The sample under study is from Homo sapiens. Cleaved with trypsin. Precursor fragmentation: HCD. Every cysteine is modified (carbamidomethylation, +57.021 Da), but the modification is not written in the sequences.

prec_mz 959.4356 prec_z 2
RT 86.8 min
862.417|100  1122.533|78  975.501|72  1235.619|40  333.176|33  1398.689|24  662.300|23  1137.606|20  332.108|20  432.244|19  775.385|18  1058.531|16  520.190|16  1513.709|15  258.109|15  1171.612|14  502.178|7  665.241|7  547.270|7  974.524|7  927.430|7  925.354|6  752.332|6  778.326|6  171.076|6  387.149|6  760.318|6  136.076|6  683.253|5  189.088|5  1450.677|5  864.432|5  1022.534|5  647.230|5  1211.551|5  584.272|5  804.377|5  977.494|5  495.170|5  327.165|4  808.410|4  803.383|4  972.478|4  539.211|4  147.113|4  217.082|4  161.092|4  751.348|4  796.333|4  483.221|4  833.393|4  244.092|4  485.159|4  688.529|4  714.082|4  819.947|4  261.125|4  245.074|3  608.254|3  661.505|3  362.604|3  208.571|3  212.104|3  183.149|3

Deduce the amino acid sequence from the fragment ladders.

For precursor m/z 959.4356 and charge 2+: neutral mass 1916.857 Da.

y series (read from the C-terminus; start 19.018, water plus a proton):
y1 147.113: +128.095 = K
y(n) 333.176: +186.063 = a gap consistent with W, or A + D, or E + G
y(n) 432.244: +99.068 = V
y(n) 547.270: +115.026 = D
y(n) 662.300: +115.030 = D
y(n) 775.385: +113.085 = L/I
y(n) 862.417: +87.032 = S
y(n) 975.501: +113.084 = L/I
y(n) 1122.533: +147.032 = M(+15.99)
y(n) 1235.619: +113.086 = L/I
y(n) 1398.689: +163.070 = Y
y(n) 1513.709: +115.020 = D
MH+ - last y ion: 404.15 = an open gap

b ions: N-terminus first, starting mass one proton (1.007):
b2 189.088: +188.081 = a gap consistent with G + M, or S + T
b(n) 520.190: +331.102 = an open gap
b(n) 683.253: +163.063 = Y
b(n) 796.333: +113.080 = L/I

From b 189.088, y 1513.709 and the neutral mass: 216.07 = a gap consistent with D + T, or E + S

Reading, N- to C-terminus: [gap 188.081][gap 216.07]DYLM(ox)LSLDDV[gap 186.063]K (unresolved stretches are given as masses). Mass does not tell L from I, so L stands for either.

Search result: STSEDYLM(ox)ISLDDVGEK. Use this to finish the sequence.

ST accounts for the 188.081 gap (calc. 188.080).
SE accounts for the 216.07 gap (calc. 216.075).
GE accounts for the 186.063 gap (calc. 186.064).
The whole peptide comes to 1916.856 Da, against 1916.857 measured.

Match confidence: 0.99
Marked peaks: {"Y immonium": 136.076, "y1+": 147.113, "a2+": 161.092, "b2-H2O+": 171.076, "b2+": 189.088, "int. SE": 217.082, "b3-H2O+": 258.109, "int. LM(ox)": 261.125, "int. SED": 332.108, "y3+": 333.176, "b4-H2O+": 387.149, "y4+": 432.244, "int. SEDY": 495.170, "b5-H2O+": 502.178, "b5+": 520.190, "y5+": 547.270, "y6+": 662.300, "b6-H2O+": 665.241, "b6+": 683.253, "y7+": 775.385, "b7-H2O+": 778.326, "b7+": 796.333, "y8+": 862.417, "b8-H2O+": 925.354, "prec-CH4SO++": 927.430, "y9+": 975.501, "y10-CH4SO+": 1058.531, "y10+": 1122.533, "y11+": 1235.619, "y12+": 1398.689, "y13+": 1513.709}